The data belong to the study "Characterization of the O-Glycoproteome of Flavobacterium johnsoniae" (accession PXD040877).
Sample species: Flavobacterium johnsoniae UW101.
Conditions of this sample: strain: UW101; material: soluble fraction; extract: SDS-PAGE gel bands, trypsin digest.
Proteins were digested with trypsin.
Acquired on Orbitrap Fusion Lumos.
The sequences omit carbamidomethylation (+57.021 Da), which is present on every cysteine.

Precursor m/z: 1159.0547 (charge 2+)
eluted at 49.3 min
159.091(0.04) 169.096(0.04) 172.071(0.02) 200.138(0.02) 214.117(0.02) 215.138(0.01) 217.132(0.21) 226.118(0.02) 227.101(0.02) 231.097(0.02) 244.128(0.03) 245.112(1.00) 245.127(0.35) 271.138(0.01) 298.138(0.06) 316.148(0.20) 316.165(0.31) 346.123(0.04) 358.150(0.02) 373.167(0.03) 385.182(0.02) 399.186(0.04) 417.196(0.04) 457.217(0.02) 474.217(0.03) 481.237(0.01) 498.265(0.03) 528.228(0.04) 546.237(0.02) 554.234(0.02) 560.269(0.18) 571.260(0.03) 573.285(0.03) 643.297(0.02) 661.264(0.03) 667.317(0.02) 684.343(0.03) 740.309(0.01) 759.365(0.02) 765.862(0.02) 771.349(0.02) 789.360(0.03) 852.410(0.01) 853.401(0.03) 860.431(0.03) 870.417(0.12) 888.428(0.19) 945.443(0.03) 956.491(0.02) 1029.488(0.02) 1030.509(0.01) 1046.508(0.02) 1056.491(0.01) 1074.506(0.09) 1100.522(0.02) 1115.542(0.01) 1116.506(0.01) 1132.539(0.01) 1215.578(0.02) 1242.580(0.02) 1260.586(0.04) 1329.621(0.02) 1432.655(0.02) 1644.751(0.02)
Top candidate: DSITEDKVWWGNVNIPFAPE, probability 0.99
Theoretical neutral mass: 2316.1063 Da | Precursor error: -4.9 ppm | Matched intensity: 87% | Backbone bonds with an ion: 12 of 19 | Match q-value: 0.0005 | Source protein: Phosphoenolpyruvate carboxykinase (ATP) (pckA, A5FK68) | Peptide ends: one end was not made by the enzyme
Peak annotations: 245.112 is y2, 560.269 is y5, 316.148 is b3, 417.196 is b4, 546.237 is b5, 661.264 is b6, 789.360 is b7, 888.428 is b8, 1074.506 is b9, 1260.586 is b10, 765.862 is b13++, 1644.751 is b14, 227.101 is y2-H2O, 298.138 is b3-H2O, 399.186 is b4-H2O, 528.228 is b5-H2O, 771.349 is b7-H2O, 870.417 is b8-H2O, 1056.491 is b9-H2O, 1242.580 is b10-H2O, 860.431 is a8, 1046.508 is a9, 169.096 is internal AP, 172.071 is internal GN, 214.117 is internal NV, 215.138 is internal IT, 217.132 is internal PF-CO, 231.097 is internal TE, 244.128 is internal DK, 245.127 is internal PF, 271.138 is internal GNV, 316.165 is internal PFA, 346.123 is internal TED, 358.150 is internal WGN, 373.167 is internal WW, 385.182 is internal GNVN, 457.217 is internal WGNV, 474.217 is internal TEDK, 159.091 is imm(W)